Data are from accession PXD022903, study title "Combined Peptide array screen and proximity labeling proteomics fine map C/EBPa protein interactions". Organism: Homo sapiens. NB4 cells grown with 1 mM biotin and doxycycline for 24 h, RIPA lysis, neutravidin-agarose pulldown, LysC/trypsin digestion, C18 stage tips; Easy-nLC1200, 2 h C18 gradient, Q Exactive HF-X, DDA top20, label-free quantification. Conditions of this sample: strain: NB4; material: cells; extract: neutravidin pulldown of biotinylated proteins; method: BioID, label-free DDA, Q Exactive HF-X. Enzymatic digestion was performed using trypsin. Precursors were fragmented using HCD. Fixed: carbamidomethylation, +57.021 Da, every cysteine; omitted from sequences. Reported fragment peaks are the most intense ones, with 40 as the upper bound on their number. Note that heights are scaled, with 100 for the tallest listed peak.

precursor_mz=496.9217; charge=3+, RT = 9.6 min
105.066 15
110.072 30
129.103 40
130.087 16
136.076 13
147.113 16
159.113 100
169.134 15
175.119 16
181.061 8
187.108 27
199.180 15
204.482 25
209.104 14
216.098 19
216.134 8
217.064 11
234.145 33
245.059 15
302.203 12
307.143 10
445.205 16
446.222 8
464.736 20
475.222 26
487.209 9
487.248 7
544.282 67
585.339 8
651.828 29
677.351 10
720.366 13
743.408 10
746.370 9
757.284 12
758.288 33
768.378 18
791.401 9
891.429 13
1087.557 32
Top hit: SVSQPVAQKQECK, 0.90
Modifications: only the fixed ones; Formula: C61H105N19O22S; Calculated monoisotopic mass: 1487.7402 Da; Bonds covered: 5 of 12; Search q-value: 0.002; From protein: Probable JmjC domain-containing histone demethylation protein 2C (JMJD1C, Q15652); Location: 1437-1449; Residues whose order the peaks leave open: S1-V2, S3-Q4, P5-V6, A7-E11
Annotated peaks: y1-H2O at 129.103; y1-NH3 at 130.087; y1 at 147.113; a2 at 159.113; b2 at 187.108; int. SQ at 216.098; y2 at 307.143; y7 2+ at 446.222; y9 2+ at 544.282; y11 2+ at 651.828; y7 at 891.429; y9 at 1087.557